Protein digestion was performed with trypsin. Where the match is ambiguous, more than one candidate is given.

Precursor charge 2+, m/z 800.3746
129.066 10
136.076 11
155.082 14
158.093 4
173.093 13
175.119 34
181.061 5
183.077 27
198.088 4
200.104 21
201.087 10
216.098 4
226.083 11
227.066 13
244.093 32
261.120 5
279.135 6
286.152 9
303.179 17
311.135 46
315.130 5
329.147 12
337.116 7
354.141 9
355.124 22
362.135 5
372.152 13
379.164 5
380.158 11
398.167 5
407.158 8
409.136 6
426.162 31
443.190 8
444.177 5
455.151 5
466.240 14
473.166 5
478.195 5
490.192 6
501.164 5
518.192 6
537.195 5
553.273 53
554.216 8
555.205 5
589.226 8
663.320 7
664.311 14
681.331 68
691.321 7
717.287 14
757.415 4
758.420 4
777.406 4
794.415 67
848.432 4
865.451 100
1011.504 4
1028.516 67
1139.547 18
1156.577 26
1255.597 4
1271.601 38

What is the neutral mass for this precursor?
The expression (m/z − 1.00728) × 2 evaluates to 1598.735 Da.

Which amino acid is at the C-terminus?
R, that is, arginine.

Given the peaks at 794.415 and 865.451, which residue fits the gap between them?
The gap equals 71.036 and corresponds to alanine (A), which has a residue mass of 71.037.

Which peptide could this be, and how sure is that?
#1 EAQDQYAIQSYQR (confident)

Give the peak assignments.
865.451: y7; 681.331: y5; 1028.516: y8; 794.415: y6; 553.273: y4; 311.135: b3-H2O; 1271.601: y10; 175.119: y1; 244.093: int(QD); 426.162: b4-H2O; 183.077: b2-H2O; 1156.577: y9; 200.104: int(AQ); 1139.547: y9-NH3; 303.179: y2; 664.311: y5-NH3; 466.240: y3; 717.287: b6-H2O; 173.093: a2; 372.152: int(QDQ); 329.147: b3; 136.076: Y immonium; 201.087: b2; 286.152: y2-NH3; 443.190: int(AQDQ); 554.216: b5-H2O; 407.158: int(DQY); 663.320: y5-H2O; 478.195: int(DQYA); 379.164: int(QSY); 444.177: b4; 315.130: int(AQD); 555.205: b5-NH3; 158.093: y1-NH3; 216.098: int(QS); 198.088: int(QS-H2O); 848.432: y7-NH3

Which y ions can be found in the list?
y1, y2, y3, y4, y5, y6, y7, y8, y9 and y10.